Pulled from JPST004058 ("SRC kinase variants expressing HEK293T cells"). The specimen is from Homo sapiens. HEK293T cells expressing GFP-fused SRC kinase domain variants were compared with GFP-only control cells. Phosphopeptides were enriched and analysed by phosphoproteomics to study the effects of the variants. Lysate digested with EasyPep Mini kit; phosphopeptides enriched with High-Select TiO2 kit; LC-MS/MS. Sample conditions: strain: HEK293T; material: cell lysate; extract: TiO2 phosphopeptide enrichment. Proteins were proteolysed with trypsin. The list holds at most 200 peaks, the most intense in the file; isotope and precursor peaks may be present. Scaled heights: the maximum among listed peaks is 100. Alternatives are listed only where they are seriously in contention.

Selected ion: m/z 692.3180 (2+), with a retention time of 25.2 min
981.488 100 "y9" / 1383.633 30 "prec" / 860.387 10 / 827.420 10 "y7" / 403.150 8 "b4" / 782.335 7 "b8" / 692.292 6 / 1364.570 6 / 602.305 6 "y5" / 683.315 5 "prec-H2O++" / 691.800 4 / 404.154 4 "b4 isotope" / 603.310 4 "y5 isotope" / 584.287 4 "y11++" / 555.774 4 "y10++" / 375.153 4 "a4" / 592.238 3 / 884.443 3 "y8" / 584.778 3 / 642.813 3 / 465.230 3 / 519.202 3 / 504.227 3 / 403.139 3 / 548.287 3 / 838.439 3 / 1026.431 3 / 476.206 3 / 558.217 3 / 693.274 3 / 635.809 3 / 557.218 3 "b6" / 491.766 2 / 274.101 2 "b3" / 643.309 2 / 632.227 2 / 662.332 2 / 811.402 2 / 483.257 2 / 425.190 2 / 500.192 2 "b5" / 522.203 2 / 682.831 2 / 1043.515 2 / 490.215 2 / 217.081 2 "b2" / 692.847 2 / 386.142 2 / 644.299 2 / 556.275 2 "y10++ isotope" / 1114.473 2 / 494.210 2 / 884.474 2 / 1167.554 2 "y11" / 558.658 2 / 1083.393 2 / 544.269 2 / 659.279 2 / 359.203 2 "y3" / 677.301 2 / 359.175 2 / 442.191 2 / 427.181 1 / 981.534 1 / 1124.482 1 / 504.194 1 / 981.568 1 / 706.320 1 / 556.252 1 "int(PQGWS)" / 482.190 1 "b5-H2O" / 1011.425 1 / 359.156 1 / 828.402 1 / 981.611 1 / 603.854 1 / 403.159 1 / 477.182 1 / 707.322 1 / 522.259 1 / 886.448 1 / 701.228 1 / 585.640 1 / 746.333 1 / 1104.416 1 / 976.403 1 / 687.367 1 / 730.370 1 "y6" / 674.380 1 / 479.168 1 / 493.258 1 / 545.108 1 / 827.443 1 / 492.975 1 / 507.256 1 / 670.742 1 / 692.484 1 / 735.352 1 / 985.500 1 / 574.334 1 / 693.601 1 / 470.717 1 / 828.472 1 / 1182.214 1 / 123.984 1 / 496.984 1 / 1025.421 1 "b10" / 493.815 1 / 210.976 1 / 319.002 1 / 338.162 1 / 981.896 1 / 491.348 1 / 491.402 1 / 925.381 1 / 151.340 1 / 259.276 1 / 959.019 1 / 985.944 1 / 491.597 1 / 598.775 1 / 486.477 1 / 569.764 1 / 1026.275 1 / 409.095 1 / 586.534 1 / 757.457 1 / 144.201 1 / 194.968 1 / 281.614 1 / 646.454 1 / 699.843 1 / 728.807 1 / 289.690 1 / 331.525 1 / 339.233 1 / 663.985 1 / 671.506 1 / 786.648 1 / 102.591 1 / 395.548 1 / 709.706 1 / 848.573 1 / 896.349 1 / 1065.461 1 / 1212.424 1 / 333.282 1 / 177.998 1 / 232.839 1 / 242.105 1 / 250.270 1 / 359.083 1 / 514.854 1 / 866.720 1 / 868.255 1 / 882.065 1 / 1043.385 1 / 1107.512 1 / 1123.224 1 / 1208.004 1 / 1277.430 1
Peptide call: TDGEPGPQGWSPR (very high)
Calculated mass: 1382.6215 Da
Error: -0.0 ppm
Intensity explained: 54%
Backbone bonds with an ion: 8 of 12
Protein: dCTP pyrophosphatase 1 (DCTPP1, Q9H773)
Position in protein: 75-87
Precursor neutral mass: 1382.621 Da